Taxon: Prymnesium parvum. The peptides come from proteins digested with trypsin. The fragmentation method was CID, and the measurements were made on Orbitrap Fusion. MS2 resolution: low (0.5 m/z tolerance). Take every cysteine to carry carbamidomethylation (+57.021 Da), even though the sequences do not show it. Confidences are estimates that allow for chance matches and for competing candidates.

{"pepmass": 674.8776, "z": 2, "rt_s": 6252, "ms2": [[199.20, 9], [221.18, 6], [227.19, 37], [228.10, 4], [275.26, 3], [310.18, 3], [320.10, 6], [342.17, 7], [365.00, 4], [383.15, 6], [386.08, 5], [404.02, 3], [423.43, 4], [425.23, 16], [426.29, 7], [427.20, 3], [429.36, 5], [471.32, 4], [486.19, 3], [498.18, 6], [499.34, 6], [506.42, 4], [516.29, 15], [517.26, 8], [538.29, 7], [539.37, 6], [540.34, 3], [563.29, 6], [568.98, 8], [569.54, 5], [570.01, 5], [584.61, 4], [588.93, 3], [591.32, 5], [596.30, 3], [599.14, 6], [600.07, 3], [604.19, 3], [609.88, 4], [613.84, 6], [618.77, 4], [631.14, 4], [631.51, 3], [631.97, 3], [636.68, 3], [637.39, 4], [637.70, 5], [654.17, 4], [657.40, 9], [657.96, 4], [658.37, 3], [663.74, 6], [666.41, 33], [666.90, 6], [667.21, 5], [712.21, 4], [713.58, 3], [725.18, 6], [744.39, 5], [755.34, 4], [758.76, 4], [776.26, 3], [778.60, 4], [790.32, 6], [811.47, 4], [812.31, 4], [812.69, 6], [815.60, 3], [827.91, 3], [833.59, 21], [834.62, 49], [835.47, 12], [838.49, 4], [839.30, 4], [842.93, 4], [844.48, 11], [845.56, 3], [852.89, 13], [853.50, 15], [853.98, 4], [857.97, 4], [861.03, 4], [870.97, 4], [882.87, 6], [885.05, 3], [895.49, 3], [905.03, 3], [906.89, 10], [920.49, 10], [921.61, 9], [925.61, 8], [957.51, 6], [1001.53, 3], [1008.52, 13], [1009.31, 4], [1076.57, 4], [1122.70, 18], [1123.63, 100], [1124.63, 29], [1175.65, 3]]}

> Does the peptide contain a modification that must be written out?
No modifications to list.

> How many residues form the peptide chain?
It contains 12 residues.

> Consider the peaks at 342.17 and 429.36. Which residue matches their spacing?
The interval measures 87.19 and matches serine (S), residue mass 87.03.

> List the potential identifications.
LIDSSPVVLFMK (99%)

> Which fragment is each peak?
227.19 is b2, 833.59 is y7, 1122.70 is y10, 425.23 is y3, 516.29 is b5, 920.49 is y8, 199.20 is a2, 538.29 is y4, 342.17 is b3, 498.18 is b5-H2O, 429.36 is b4, 811.47 is b8, 637.39 is y5

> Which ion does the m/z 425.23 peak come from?
Assignment for m/z 425.23: y3, i.e. the last 3 residues (FMK), charge 1+.